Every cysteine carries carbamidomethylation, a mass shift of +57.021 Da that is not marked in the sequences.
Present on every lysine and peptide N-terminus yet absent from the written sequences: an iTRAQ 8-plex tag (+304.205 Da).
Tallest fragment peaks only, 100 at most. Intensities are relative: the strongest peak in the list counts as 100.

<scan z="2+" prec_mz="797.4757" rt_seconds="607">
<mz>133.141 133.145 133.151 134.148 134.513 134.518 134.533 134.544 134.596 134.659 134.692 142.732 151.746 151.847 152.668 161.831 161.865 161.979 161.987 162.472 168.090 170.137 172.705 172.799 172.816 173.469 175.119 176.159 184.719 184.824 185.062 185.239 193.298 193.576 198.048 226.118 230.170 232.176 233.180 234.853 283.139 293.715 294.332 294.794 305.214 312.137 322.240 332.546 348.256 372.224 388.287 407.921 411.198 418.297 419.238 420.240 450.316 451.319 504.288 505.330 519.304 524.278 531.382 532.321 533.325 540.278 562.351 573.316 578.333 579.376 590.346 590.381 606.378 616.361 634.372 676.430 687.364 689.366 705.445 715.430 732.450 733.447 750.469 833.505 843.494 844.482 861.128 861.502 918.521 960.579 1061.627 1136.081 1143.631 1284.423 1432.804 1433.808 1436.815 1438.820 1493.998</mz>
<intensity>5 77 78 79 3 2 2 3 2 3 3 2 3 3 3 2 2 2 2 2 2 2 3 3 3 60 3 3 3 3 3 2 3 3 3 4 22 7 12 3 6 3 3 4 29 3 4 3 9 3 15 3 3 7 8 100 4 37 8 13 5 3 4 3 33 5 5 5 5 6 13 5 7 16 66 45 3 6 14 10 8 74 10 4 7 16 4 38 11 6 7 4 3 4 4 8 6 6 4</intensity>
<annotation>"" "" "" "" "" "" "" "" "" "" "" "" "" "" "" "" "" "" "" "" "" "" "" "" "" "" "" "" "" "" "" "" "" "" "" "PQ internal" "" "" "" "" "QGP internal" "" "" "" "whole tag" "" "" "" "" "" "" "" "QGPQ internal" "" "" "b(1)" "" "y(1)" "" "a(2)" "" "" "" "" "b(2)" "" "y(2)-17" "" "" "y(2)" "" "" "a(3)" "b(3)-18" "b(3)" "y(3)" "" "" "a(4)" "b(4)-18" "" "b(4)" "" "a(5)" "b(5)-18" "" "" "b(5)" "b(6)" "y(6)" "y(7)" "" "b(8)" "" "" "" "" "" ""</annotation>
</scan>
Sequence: DITVQGPQK (prob. 99%)
Modifications: only the fixed ones
Molecular formula: C56[13C]14H120N18[15N]2O21
Precursor mass error: +1.3 ppm
Share of listed intensity explained: 46%
Bonds covered: 8 of 8
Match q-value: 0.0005
Protein match: Protein SCP160 (SCP160, P06105)
Protein positions: 912-920
Taxon: Saccharomyces cerevisiae

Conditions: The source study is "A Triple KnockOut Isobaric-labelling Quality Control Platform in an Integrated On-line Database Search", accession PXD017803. Biological source: Saccharomyces cerevisiae. The enzyme used for digestion was trypsin. Fragmentation type: HCD.